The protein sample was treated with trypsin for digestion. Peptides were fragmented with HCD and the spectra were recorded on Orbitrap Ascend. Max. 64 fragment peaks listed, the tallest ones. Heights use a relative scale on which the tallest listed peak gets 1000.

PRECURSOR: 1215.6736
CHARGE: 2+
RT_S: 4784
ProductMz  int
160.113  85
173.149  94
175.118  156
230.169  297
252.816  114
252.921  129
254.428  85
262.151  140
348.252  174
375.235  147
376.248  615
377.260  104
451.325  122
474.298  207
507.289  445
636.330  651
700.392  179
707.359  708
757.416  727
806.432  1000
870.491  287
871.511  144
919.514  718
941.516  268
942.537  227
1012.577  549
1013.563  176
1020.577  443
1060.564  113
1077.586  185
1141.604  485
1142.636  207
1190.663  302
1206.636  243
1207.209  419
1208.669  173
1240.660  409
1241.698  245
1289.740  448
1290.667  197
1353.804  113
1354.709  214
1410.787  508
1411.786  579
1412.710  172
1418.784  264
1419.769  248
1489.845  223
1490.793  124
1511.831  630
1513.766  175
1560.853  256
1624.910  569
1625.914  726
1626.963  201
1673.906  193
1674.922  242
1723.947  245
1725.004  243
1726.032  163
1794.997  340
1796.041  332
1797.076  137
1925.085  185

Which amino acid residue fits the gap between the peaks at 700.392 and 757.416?
Between the peaks lies a gap of 57.024, matching glycine (G), for which the residue mass is 57.021.

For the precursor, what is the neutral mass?
Result 2429.333 Da; calc: (m/z − 1.00728) × 2.

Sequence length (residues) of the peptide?
The peptide is 21 residues long.

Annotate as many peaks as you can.
175.118 → y1
262.151 → y2
375.235 → y3
474.298 → y4
700.392 → y6
757.416 → y7
870.491 → y8
941.516 → y9
1012.577 → y10
1141.604 → y11
1240.660 → y12
1410.787 → y14
1511.831 → y15
1624.910 → y16
1794.997 → y18
376.248 → b1
507.289 → b2
636.330 → b3
707.359 → b4
806.432 → b5
919.514 → b6
1020.577 → b7
1077.586 → b8
1190.663 → b9
1289.740 → b10
1418.784 → b11
1560.853 → b13
1673.906 → b14
348.252 → a1
1411.786 → y14 13C
1625.914 → y16 13C
1674.922 → b14 13C

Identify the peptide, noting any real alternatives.
[+304.2071]-AMEAVLTGLVEAALGPEVLSR
Confidence in the match: firm

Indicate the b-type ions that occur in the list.
b1, b2, b3, b4, b5, b6, b7, b8, b9, b10, b11, b13 and b14.

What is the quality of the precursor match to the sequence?
m/z (calc) = 1215.6835; error = -8.1 ppm.

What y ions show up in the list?
y1, y2, y3, y4, y6, y7, y8, y9, y10, y11, y12, y14, y15, y16 and y18.